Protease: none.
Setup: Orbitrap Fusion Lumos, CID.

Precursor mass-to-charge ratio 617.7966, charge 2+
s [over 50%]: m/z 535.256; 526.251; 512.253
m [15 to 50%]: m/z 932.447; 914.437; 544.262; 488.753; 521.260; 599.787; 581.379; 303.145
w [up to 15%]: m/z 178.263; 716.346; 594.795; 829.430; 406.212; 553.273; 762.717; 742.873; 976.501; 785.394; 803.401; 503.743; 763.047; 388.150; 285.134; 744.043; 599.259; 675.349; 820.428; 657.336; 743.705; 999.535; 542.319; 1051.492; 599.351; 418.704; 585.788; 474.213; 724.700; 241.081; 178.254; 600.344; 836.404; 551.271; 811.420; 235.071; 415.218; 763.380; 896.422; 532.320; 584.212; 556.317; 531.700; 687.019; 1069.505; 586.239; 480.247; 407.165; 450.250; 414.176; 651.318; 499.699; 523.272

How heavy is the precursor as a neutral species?
M = (m/z − 1.00728) × 2 = 1233.579 Da.

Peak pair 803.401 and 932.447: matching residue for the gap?
The peaks are 129.046 apart, matching glutamate (E) with residue mass 129.043.

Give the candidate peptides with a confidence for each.
1. EEFLRQEHF (confidence 99%)

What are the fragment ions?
[(303.145, "y2"), (716.346, "y5"), (829.430, "y6"), (415.218, "y6++"), (976.501, "y7"), (488.753, "y7++"), (553.273, "y8++"), (675.349, "b5"), (803.401, "b6"), (932.447, "b7"), (1069.505, "b8"), (535.256, "b8++"), (285.134, "y2-H2O"), (414.176, "y3-H2O"), (811.420, "y6-H2O"), (406.212, "y6-H2O++"), (241.081, "b2-H2O"), (388.150, "b3-H2O"), (657.336, "b5-H2O"), (785.394, "b6-H2O"), (914.437, "b7-H2O"), (1051.492, "b8-H2O"), (526.251, "b8-H2O++"), (551.271, "internal RQEH")]

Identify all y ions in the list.
y2, y5, y6, y7 and y8.

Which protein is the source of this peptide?
2'-5'-oligoadenylate synthase-like protein (OASL, Q15646), residues 41 to 49.

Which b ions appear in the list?
b5, b6, b7 and b8.